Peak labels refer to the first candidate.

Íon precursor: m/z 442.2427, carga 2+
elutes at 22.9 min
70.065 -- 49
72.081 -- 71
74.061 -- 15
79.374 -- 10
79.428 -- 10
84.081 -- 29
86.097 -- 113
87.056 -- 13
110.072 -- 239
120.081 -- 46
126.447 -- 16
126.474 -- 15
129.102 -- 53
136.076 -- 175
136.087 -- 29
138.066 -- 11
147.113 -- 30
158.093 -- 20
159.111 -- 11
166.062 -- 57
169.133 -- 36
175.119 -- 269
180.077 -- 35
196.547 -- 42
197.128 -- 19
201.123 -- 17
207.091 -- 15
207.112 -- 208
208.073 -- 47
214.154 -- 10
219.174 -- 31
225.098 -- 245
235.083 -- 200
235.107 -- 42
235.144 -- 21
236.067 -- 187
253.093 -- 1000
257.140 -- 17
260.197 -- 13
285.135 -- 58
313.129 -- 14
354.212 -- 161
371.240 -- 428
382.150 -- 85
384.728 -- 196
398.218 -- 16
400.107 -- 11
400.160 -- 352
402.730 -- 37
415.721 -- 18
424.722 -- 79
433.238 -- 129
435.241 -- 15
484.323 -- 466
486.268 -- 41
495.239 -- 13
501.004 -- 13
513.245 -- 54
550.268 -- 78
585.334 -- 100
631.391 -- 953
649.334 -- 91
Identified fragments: y1 at 175.12 | y3 at 371.24 | y4 at 484.32 | y5 at 631.39 | y6++ at 384.73 | b2 at 253.09 | b3 at 400.16 | b4 at 513.25 | y1-NH3 at 158.09 | y3-NH3 at 354.21 | b2-H2O at 235.08 | b3-H2O at 382.15 | b4-H2O at 495.24 | a2 at 225.10 | p-H2O++ at 433.24 | int(PV-CO) at 169.13 | int(PV) at 197.13 | int(HF-CO) at 257.14 | int(HF) at 285.14 | int(HFI) at 398.22 | immonium P at 70.07 | immonium V at 72.08 | immonium L/I at 86.10 | immonium H at 110.07 | immonium F at 120.08
What it could be:
* DHFIPVR | 0.99
Calculated monoisotopic mass: 882.4712 Da; Mass error: -0.4 ppm; Matched intensity: 76%; Bonds covered: 5 of 6; From protein: Inositol polyphosphate-related phosphatase domain-containing protein (SMACR_02726, A0A8S8ZZU0)

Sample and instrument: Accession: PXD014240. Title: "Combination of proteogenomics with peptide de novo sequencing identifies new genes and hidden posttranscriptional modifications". In terms of species, the sample is from Sordaria macrospora. Recorded for this sample: strain: R19027 (wild type); genotype: wild type; genome: PRJNA391581; material: mycelium; time: 7 days; medium: BMM liquid medium; method: trypsin digestion, pH 8. Digestion enzyme: trypsin.